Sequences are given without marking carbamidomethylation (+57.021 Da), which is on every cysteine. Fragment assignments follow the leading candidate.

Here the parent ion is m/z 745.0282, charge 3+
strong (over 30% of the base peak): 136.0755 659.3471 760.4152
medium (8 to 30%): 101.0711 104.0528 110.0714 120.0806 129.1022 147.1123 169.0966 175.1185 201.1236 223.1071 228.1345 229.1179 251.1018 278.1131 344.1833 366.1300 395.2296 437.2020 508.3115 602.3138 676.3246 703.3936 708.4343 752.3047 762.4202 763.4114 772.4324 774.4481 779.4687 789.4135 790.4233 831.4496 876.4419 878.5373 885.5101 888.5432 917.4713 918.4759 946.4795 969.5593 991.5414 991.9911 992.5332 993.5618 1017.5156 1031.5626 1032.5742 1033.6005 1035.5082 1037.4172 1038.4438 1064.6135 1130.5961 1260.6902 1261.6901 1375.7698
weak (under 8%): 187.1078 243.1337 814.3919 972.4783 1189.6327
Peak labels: y1 at 175.12, y6 at 703.39, y7 at 760.42, y8 at 831.45, y9 at 946.48, y10 at 1017.52, y11 at 1130.60, y18++ at 991.99, y19++ at 1035.51, b2 at 251.10, b3 at 366.13, y16-NH3++ at 876.44, a2 at 223.11, Imm-Q at 101.07, Imm-M at 104.05, Imm-H at 110.07, Imm-Y at 136.08
Call: YSDVQLEHMLADAGGMQLVR
Confidence: firm, 99%
Modified residues: none | Formula: C95H153N27O31S2 | Theoretical neutral mass: 2232.0667 Da | Precursor error: -1.8 ppm | Bonds covered: 10 of 19 | Neutral mass: 2232.063 Da | Stretches of unproven order: V4-M9, G15-V19
Probable co-eluting peptide: ANSGHPGMPMGMADVATVLFTK (3+, m/z 744.69): y1 at 147.11, y3 at 395.23, y4 at 508.31, y7 at 779.47, y8 at 878.54, y9 at 993.56

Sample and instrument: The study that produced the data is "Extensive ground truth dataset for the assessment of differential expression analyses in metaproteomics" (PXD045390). Enzymatic digestion was performed using trypsin. Run on Orbitrap Exploris 480, fragmented with HCD.